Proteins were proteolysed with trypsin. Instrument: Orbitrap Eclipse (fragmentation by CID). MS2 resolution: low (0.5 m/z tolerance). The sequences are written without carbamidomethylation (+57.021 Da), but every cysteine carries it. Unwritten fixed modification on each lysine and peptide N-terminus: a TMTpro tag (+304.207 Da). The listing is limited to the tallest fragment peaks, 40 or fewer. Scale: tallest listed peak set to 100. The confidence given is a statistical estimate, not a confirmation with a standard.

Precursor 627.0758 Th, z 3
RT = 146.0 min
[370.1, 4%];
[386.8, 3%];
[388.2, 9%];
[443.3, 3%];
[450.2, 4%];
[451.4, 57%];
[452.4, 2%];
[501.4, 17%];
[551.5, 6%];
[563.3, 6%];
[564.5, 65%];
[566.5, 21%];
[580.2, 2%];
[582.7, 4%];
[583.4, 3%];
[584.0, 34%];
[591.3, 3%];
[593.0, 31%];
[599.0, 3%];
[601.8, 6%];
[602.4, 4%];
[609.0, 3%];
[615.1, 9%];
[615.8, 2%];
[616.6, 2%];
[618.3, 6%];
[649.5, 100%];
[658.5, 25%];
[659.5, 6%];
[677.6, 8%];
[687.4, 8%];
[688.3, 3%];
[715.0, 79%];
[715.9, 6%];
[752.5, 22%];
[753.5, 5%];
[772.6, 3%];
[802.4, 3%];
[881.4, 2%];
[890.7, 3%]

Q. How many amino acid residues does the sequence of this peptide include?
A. 11 residues in total.

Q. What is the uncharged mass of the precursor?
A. It comes to 1878.206 Da, via (m/z − 1.00728) × 3.

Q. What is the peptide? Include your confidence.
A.
- LLQIIDTTLLK	99%

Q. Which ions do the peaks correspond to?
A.
451.4: y1
452.4: y1 13C
551.5: b7++
564.5: y2
593.0: b8-H2O++
649.5: b9-H2O++
658.5: b9++
677.6: y3
715.0: b10++
772.6: b4

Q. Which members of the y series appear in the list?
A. y1, y2 and y3.

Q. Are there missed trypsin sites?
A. Zero missed sites.

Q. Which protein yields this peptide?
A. Vam6/Vps39-like protein (Vps39, Q8R5L3), residues 456 to 466 (not unique: other genes encoding it, 1).